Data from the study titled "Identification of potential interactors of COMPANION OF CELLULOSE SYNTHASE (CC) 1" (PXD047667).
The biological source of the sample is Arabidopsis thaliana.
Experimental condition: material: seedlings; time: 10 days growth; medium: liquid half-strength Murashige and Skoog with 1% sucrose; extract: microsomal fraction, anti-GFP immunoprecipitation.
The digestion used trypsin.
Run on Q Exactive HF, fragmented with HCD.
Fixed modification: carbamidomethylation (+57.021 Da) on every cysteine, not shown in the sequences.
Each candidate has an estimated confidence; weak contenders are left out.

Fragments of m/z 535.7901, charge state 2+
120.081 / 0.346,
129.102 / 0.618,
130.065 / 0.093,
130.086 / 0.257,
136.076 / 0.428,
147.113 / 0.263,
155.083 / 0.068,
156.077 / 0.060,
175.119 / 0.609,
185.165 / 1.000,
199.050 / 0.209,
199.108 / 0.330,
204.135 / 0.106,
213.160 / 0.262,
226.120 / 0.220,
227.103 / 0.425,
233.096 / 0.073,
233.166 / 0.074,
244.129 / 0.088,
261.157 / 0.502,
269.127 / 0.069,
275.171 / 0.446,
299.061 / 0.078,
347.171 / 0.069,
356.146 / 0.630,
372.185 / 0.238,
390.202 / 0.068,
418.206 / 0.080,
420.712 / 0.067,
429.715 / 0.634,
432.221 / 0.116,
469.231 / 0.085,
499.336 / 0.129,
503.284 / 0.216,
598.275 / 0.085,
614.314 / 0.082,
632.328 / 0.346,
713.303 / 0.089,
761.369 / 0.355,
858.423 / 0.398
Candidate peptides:
* LVPEEIENK (99%)
Monoisotopic mass: 1069.5655 Da
Precursor error: +0.1 ppm
Intensity explained: 67%
Backbone bonds with an ion: 7 of 8
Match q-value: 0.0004
Neutral mass: 1069.566 Da
Residues the ladder does not order: L1-V2
Ion assignments: y1-H2O+ 129.102 | y1-NH3+ 130.086 | y1+ 147.113 | a2+ 185.165 | int. PE-CO 199.108 | b2+ 213.160 | int. PE 227.103 | y2-NH3+ 244.129 | y2+ 261.157 | int. PEE 356.146 | y3-H2O+ 372.185 | y3+ 390.202 | y7-H2O++ 420.712 | y7++ 429.715 | int. PEEI 469.231 | y4+ 503.284 | int. PEEIE 598.275 | y5-H2O+ 614.314 | y5+ 632.328 | y6+ 761.369 | y7+ 858.423